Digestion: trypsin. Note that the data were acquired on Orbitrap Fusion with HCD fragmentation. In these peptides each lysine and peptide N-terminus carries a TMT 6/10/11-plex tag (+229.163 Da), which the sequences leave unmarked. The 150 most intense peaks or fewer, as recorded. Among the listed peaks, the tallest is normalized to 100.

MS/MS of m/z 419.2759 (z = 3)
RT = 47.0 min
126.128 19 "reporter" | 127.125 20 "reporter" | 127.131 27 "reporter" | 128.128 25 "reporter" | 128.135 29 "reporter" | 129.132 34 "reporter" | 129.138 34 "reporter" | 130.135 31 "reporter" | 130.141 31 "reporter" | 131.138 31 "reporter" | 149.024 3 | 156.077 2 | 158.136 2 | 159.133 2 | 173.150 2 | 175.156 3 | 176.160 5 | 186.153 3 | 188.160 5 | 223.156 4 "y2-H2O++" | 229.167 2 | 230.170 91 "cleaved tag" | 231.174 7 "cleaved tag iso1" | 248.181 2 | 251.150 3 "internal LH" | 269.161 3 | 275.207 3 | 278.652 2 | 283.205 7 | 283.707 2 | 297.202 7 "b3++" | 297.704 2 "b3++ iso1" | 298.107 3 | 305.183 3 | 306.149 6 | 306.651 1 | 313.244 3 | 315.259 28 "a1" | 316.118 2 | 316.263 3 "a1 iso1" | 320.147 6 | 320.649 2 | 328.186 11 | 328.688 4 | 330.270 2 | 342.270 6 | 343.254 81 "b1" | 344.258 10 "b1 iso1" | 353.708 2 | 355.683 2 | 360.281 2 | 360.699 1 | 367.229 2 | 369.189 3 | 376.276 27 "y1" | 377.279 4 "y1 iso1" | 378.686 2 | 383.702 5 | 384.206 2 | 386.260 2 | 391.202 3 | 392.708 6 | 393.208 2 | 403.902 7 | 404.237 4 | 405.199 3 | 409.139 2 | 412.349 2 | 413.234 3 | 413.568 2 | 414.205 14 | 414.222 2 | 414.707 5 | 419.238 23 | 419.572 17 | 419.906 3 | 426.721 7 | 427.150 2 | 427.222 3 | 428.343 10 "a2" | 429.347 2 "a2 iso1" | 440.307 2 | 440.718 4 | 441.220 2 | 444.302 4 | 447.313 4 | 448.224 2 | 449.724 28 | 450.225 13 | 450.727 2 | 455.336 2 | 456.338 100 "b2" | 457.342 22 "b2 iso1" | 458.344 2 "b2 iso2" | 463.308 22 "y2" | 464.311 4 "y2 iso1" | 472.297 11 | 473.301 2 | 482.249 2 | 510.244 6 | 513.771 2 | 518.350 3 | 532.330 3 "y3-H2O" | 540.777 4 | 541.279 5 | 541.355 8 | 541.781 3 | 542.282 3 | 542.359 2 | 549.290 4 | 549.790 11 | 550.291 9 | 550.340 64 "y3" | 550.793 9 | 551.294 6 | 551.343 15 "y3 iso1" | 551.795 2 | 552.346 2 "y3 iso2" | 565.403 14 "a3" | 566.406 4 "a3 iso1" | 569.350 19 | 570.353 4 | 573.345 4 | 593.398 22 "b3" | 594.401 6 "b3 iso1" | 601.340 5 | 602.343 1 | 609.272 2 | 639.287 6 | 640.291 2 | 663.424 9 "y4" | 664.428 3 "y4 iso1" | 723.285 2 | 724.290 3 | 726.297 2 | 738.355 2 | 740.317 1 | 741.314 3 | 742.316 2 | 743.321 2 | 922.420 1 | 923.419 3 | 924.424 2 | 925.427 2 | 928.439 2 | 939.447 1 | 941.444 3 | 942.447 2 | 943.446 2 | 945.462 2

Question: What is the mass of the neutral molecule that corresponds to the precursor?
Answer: In daltons, 1254.806, from (m/z − 1.00728) × 3.

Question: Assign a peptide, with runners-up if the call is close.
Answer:
* ILHISSK, confident

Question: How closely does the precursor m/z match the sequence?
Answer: The theoretical m/z is 419.2761, which gives an error of -0.5 ppm.

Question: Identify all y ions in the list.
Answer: y1, y2, y3 and y4.

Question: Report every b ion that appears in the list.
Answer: b1, b2 and b3.